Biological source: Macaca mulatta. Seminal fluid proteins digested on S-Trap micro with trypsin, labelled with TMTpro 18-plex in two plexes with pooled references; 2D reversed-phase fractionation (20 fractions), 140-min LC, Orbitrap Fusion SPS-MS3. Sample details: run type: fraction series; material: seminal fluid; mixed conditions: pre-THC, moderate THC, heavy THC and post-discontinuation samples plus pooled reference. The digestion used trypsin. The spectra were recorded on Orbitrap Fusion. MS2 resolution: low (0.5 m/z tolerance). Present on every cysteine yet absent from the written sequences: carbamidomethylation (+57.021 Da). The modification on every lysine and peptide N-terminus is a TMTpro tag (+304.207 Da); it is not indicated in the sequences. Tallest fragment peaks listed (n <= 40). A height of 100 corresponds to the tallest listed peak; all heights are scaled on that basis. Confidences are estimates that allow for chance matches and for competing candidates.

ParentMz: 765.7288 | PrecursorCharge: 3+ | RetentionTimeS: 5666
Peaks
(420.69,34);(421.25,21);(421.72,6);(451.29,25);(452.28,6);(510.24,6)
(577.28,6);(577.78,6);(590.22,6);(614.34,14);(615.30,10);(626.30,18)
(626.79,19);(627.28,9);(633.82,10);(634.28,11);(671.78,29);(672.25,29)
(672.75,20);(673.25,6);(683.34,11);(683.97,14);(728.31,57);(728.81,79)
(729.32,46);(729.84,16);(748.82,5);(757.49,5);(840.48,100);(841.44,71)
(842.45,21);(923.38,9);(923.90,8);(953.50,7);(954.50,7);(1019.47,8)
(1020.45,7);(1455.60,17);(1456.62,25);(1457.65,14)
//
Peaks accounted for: y(4) 840.48; b(11)^2 728.81; y(4)^2 420.69; b(10)^2 672.25; y(1) 451.29; b(11) 1455.60; y(2) 614.34; b(14)^2 923.38; b(8) 1019.47; y(5) 953.50; b(8)^2 510.24; y(1)+i 452.28; b(9)^2 590.22; b(6)-H2O 757.49
Hits:
1) GDSGGPLMCYLPEYK | 90%
PTMs: only the fixed ones
Monoisotopic mass: 2294.1572 Da
Precursor mass error: +3.2 ppm
Bond coverage: 6 of 14
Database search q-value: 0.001
Protein: Transmembrane serine protease 12 (TMPRSS12, F6X231)
Taxon: Macaca mulatta
Residues the ladder does not order: G1-M8, P12-E13